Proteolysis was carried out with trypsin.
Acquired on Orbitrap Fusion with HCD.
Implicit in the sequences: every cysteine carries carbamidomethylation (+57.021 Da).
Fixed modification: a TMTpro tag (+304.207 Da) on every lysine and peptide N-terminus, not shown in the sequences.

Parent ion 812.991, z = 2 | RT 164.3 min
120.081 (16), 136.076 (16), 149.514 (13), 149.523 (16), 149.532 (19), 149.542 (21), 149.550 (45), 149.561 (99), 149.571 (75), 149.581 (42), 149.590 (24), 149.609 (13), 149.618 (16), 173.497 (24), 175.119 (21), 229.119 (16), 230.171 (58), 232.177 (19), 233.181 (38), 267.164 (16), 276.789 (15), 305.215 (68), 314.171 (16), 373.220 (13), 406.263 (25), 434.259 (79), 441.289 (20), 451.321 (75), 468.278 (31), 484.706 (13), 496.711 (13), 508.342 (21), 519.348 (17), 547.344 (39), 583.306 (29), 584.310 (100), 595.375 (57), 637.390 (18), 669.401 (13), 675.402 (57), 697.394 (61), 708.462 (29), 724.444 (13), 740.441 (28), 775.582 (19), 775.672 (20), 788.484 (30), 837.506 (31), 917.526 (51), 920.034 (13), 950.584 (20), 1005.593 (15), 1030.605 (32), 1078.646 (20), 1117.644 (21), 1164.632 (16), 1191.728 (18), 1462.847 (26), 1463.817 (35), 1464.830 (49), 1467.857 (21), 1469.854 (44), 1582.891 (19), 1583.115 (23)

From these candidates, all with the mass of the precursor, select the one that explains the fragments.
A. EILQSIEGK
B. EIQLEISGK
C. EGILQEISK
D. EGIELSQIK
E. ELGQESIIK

B, EIQLEISGK. b and y ions matched in the spectrum: 10 for A, 15 for B, 3 for C, 3 for D and 5 for E.

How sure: confident, 99%
Peaks accounted for: {"451.32": "y1+", "508.34": "y2+", "595.38": "y3+", "708.46": "y4+", "837.51": "y5+", "950.58": "y6+", "1078.65": "y7+", "1191.73": "y8+", "434.26": "b1+", "547.34": "b2+", "675.40": "b3+", "788.48": "b4+", "917.53": "b5+", "1030.61": "b6+", "1117.64": "b7+", "406.26": "a1+", "519.35": "a2+", "305.22": "tag ion"}